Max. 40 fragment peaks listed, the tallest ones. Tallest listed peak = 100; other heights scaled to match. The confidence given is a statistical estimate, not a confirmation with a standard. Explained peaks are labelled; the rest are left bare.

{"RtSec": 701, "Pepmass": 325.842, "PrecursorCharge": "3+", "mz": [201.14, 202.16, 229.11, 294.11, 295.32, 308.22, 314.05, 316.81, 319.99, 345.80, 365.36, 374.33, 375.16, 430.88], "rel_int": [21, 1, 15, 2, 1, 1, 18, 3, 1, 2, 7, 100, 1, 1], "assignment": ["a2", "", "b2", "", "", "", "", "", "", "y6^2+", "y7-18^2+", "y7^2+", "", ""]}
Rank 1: DLGTGKEQK
Match probability: 0.99
Close rivals: n/a
PTMs: none; Molecular formula: C40H70N12O16; Monoisotopic mass: 974.5033 Da; From protein: Chaperone protein DnaK (dnaK, Q182E8); Residues: 462-470; Protein's organism: Clostridioides difficile

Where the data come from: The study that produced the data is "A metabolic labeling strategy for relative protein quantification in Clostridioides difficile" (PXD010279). Biological source: Clostridioides difficile 630. Conditions of this sample: strain: 630Δerm; material: cells; extract: cytosolic protein fraction; medium: brain heart infusion (BHI) complex medium; time: early stationary phase; internal standard: 15N-labelled cells grown on 15N-CDCM. The protease here was trypsin. The spectra come from LTQ Orbitrap Velos, and fragmentation was by CID. Fragment tolerance: 0.5 m/z.